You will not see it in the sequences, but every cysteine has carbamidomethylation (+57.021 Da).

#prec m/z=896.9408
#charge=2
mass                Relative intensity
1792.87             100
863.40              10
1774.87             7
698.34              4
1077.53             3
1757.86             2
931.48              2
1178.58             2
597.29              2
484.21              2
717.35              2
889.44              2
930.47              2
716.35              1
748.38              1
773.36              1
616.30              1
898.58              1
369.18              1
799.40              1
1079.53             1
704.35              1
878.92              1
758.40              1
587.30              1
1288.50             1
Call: ETGVDLTK(+86.04)DNM(+15.99)ALQR
Match confidence: 0.40
Measured neutral mass: 1791.867 Da
Ion assignments: 369.18 -> b4-H2O | 484.21 -> b5-H2O | 597.29 -> b6-H2O | 698.34 -> b7-H2O | 716.35 -> b7 | 748.38 -> y6 | 863.40 -> y7 | 930.47 -> b8 | 1077.53 -> y8 | 1178.58 -> y9 | 1792.87 -> parent

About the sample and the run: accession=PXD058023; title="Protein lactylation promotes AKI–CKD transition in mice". In terms of species, the sample is from Mus musculus. Conditions of this sample: material: kidney. Protease: trypsin. MS used: timsTOF Pro. The peak lists were processed by MaxQuant, which moves fragments of known charge to their 1+ m/z.